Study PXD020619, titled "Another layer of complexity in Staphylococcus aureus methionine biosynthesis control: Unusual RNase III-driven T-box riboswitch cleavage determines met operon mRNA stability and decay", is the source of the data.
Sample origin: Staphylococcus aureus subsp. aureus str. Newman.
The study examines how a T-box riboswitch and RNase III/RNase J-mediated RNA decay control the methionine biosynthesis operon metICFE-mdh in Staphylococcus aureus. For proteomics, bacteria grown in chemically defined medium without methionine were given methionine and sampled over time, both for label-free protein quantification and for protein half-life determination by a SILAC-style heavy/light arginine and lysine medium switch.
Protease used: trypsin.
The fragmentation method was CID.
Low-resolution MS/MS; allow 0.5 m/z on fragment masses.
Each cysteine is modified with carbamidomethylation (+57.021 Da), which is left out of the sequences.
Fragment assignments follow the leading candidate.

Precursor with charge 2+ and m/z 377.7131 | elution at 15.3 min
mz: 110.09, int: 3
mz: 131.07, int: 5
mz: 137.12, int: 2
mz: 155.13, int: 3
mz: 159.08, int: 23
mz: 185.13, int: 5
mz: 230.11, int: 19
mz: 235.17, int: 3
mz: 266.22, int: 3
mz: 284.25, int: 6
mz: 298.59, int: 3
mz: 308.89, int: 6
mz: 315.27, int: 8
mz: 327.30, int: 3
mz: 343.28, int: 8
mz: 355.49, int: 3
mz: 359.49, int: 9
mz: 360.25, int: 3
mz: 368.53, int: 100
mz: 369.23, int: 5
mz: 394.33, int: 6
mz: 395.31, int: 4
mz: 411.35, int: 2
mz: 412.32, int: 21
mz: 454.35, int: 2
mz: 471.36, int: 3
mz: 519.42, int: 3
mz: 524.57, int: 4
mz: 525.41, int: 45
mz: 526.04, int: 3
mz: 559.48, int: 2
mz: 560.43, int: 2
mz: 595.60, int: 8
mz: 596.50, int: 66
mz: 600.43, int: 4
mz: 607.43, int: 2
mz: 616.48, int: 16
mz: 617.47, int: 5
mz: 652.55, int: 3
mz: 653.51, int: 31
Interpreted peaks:
* 155.13 = y_1 +K(+8)
* 284.25 = y_2 +E
* 412.32 = y_3 +Q
* 525.41 = y_4 +I
* 596.50 = y_5 +A
* 653.51 = y_6 +G
* 327.30 = y_6²⁺
* 159.08 = b_2 +TG
* 230.11 = b_3 +A
* 343.28 = b_4 +I
* 471.36 = b_5 +Q
* 600.43 = b_6 +E
* 137.12 = y_1-H2O
* 266.22 = y_2-H2O
* 394.33 = y_3-H2O
* 454.35 = b_5-NH3
* 131.07 = a_2
* 315.27 = a_4
* 368.53 = precursor-H2O²⁺
Top candidate: TGAIQEK(+8)
Probability: 99%
Runners-up: -
Molecular formula: C25[13C]6H55N7[15N]2O12
Error: +0.6 ppm
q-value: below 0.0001
Protein's organism: Staphylococcus aureus